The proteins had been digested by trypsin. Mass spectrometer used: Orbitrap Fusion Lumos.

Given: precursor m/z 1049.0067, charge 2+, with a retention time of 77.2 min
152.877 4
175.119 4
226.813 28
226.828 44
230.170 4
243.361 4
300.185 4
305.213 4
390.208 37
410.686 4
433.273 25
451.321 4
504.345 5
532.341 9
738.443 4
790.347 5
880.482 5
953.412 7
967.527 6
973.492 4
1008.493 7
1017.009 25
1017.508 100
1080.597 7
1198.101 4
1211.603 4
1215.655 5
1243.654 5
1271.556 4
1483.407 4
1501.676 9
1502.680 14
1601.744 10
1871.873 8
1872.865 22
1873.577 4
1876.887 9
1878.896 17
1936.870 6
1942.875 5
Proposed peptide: [TMTpro]-QVSFNSIYM[Oxidation]MADSGAR
Assignment confidence: tentative, 55%
Other possibilities: [TMTpro]-QVSFNSIYMM[Oxidation]ADSGAR (tentative, 45%)
These differ only in where the modification sits.
Annotation for the first candidate:
y(1)	175.119
y(4)	390.208
b(1)	433.273
b(2)	532.341
b(5)	880.482
b(7)	1080.597
b(8)	1243.654
y(8)-CH4SO	790.347
y(9)-CH4SO	953.412
y(14)-CH4SO	1501.676
a(2)	504.345
prec-CH4SO^2+	1017.009
intact tag	305.213
y(14)-CH4SO isotope	1502.680